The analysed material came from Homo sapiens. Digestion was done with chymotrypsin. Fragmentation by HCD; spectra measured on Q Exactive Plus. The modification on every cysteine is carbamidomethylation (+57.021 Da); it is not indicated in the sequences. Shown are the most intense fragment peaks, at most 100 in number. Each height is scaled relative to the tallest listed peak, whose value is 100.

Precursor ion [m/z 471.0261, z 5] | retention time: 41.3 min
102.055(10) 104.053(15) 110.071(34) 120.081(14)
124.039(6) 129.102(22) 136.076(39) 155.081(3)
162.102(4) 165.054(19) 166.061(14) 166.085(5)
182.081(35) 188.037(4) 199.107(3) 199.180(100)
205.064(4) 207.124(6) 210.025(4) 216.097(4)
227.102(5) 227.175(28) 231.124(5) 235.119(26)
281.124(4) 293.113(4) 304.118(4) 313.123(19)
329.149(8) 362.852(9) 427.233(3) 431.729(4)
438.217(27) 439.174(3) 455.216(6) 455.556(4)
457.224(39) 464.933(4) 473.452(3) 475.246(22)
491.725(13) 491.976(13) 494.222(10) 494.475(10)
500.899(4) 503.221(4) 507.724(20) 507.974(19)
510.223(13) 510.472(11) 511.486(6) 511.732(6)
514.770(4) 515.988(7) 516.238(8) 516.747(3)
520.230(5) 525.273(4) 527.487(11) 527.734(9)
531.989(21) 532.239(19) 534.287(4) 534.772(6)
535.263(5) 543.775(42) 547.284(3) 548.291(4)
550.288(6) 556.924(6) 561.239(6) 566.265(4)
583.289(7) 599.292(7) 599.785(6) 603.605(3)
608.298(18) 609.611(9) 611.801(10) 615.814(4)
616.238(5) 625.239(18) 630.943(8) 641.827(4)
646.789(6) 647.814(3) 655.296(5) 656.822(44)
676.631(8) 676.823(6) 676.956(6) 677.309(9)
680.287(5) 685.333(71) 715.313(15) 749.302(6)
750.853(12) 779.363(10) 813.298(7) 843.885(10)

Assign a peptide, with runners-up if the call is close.
  LLPHGM[Oxidation]EGMGPEHSSARPERF: 99%

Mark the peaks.
102.055 is imm E, 104.053 is imm M, 110.071 is imm H, 120.081 is imm F, 155.081 is int. GP, 166.085 is y(1), 199.107 is int. PE-CO, 199.180 is a(2), 205.064 is int. GM[Oxidation], 207.124 is int. PH-CO, 227.102 is int. PE, 227.175 is b(2), 235.119 is int. PH, 362.852 is y(9)³⁺, 431.729 is y(7)²⁺, 438.217 is y(11)³⁺, 439.174 is int. PHGM[Oxidation], 457.224 is y(12)³⁺, 475.246 is y(8)²⁺, 491.725 is b(9)²⁺, 500.899 is y(13)³⁺, 534.772 is y(9)-H2O²⁺, 535.263 is y(9)-NH3²⁺, 543.775 is y(9)²⁺, 599.292 is y(10)-H2O²⁺, 599.785 is y(10)-NH3²⁺, 608.298 is y(10)²⁺, 625.239 is int. PHGM[Oxidation]EG, 630.943 is y(17)³⁺, 647.814 is y(11)-H2O²⁺, 656.822 is y(11)²⁺, 676.631 is y(18)³⁺, 676.823 is y(12)-NH3²⁺, 677.309 is b(19)³⁺, 685.333 is y(12)²⁺, 750.853 is y(13)²⁺, 779.363 is y(14)²⁺, 843.885 is y(15)²⁺

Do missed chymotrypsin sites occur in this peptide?
No cut occurred after L1, so the count is 1.

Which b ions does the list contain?
b2, b9 and b19.

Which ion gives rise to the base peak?
The peak at m/z 199.180 is the ion a(2), which here means the first 2 residues (LL), charge 1+, minus CO.